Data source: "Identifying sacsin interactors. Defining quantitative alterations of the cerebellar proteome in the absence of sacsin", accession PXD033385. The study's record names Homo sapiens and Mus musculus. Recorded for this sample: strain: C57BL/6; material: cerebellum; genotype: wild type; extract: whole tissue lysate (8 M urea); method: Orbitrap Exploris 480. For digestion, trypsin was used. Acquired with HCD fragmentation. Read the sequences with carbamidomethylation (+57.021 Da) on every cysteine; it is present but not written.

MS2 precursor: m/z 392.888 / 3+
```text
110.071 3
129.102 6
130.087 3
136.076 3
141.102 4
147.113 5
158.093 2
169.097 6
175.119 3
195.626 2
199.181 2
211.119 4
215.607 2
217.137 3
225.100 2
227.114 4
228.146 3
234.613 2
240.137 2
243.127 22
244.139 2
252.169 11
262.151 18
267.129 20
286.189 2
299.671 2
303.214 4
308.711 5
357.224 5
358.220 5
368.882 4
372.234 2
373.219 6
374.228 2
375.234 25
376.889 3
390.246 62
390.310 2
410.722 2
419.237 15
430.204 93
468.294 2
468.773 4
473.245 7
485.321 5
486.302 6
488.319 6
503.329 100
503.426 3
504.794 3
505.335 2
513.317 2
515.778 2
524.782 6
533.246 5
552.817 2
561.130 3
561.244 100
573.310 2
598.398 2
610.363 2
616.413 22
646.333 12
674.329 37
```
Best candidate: ARSDMLLSRK 99%
Chemical formula: C48H89N17O15S
Calculated monoisotopic mass: 1175.6445 Da
Intensity explained: 73%
Cleavages seen: 8 of 9
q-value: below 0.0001
Neutral mass: 1175.642 Da
Order taken from the database: A1-R2
Annotated peaks: 129.102 (y1-H2O) | 130.087 (y1-NH3) | 147.113 (y1) | 158.093 (b3++) | 195.626 (y3++) | 211.119 (b2-NH3) | 215.607 (b4++) | 228.146 (b2) | 244.139 (int. RS) | 252.169 (y4++) | 286.189 (y2-NH3) | 303.214 (y2) | 308.711 (y5++) | 357.224 (int. LSR) | 372.234 (y3-H2O) | 373.219 (y3-NH3) | 374.228 (y6++) | 390.246 (y3) | 430.204 (b4) | 473.245 (int. DMLL) | 485.321 (y4-H2O) | 486.302 (y4-NH3) | 503.329 (y4) | 515.778 (b9++) | 533.246 (a5) | 561.244 (b5) | 598.398 (y5-H2O) | 616.413 (y5) | 646.333 (a6) | 674.329 (b6)